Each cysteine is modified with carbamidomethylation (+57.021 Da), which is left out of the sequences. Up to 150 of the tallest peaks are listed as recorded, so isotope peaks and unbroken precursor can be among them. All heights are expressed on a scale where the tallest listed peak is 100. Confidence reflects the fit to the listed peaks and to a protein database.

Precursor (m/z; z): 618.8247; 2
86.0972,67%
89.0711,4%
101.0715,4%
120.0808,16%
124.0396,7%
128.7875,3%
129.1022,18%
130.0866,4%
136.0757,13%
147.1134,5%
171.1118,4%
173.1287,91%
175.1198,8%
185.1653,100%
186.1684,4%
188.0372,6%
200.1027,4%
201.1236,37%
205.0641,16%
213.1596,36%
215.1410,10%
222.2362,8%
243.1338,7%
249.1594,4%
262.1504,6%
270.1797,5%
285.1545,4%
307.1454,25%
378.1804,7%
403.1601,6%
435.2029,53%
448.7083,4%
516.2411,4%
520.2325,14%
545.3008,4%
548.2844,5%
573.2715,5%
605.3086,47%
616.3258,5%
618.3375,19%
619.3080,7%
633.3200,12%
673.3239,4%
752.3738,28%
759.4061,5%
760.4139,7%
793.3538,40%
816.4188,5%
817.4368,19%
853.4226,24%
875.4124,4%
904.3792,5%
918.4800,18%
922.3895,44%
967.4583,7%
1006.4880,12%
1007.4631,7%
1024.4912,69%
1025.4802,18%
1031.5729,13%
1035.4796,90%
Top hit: VLGNTFGIGACK
Probability: 99%
Next best: none found
Theoretical neutral mass: 1235.6332 Da | Share of listed intensity explained: 48% | Bond coverage: 10 of 11 | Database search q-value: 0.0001 | Precursor neutral mass: 1235.635 Da | Order taken from the database: V1-L2
Peak labels: 147.11 = y1, 307.15 = y2, 378.18 = y3, 435.20 = y4, 548.28 = y5, 605.31 = y6, 752.37 = y7, 853.42 = y8, 967.46 = y9, 1024.49 = y10, 213.16 = b2, 270.18 = b3, 129.10 = y1-H2O, 130.09 = y1-NH3, 1006.49 = y10-H2O, 1007.46 = y10-NH3, 185.17 = a2, 171.11 = internal LG, 285.15 = internal LGN, 86.10 = immonium L/I, 120.08 = immonium F, 186.17 = a2 M+1

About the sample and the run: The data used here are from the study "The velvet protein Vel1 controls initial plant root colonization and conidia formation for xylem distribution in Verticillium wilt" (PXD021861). Sample from Verticillium dahliae JR2. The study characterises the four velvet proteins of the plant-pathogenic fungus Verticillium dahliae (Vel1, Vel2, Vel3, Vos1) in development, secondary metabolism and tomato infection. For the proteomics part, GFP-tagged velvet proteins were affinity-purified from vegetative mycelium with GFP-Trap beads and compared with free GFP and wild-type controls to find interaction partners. Proteolysis: trypsin. Run on Q Exactive HF. Note that fragments of known charge are reported as if singly charged.